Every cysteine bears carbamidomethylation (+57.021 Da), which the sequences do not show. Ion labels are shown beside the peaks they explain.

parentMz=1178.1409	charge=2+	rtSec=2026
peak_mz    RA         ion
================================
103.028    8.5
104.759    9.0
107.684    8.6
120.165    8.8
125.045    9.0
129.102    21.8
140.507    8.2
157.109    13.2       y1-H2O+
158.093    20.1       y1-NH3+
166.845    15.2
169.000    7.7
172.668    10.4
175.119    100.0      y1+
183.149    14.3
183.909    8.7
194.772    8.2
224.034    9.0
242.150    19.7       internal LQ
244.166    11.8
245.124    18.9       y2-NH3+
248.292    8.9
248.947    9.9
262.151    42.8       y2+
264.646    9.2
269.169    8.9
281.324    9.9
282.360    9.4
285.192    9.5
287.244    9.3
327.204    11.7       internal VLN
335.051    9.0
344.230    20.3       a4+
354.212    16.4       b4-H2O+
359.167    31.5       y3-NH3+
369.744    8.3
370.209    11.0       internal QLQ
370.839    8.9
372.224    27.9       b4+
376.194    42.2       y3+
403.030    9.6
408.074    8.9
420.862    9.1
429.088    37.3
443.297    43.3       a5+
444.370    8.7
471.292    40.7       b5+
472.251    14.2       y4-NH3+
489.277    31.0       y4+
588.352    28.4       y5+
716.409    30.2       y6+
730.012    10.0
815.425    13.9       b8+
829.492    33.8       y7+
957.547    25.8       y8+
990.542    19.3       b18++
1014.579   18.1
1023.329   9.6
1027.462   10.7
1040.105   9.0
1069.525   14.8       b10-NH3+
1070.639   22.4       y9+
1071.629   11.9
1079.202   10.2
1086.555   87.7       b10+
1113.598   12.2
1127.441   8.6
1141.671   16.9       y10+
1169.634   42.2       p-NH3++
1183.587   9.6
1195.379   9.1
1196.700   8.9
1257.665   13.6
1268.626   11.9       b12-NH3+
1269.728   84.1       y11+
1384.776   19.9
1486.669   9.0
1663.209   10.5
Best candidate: KGSVVTNERDQALQLQVLNSR (0.99)
Modified residues: none
Formula: C98H171N33O34
Theoretical neutral mass: 2354.2666 Da
Explained intensity: 65%
Neutral mass: 2354.267 Da
Order taken from the database: K1-V4, T6-E8, R9-D10

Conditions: The biological source of the sample is Homo sapiens. The sample: clinical group: histologically normal; time: adult; material: platelets; extract: SDS-PAGE gel protein fractionation; method: gel fractionation, LTQ Orbitrap Velos; fraction: 36. The peptides result from digestion with trypsin. Fragmented using HCD.